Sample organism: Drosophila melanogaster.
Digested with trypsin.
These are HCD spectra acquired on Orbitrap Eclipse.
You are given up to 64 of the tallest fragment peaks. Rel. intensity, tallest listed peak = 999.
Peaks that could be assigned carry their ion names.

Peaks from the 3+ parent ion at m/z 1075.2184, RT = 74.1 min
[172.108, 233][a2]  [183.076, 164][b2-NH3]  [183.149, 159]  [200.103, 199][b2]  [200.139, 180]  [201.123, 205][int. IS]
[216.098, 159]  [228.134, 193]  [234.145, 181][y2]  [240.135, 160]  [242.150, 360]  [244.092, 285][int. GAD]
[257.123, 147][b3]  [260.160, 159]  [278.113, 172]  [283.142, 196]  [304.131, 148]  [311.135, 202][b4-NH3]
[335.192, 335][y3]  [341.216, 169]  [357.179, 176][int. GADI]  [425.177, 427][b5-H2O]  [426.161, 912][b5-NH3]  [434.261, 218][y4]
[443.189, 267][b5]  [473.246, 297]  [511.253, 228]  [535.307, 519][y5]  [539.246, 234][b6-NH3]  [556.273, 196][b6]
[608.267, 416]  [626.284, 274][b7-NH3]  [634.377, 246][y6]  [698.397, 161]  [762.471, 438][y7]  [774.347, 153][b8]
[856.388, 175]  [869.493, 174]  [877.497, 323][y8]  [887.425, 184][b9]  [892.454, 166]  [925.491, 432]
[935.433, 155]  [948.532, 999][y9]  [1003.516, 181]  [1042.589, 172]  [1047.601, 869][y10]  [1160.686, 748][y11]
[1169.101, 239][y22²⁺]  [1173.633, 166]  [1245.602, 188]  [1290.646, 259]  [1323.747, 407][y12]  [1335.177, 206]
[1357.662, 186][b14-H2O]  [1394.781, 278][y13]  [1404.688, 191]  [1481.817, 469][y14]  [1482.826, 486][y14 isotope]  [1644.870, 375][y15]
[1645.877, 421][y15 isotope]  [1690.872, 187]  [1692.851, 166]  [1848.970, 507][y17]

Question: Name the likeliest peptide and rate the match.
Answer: QAGADISMIGQFGVGFYSAYLVADKVTVTSK [0.99]

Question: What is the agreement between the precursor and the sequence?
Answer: The m/z should be 1075.2163 in theory, so the error is +1.9 ppm.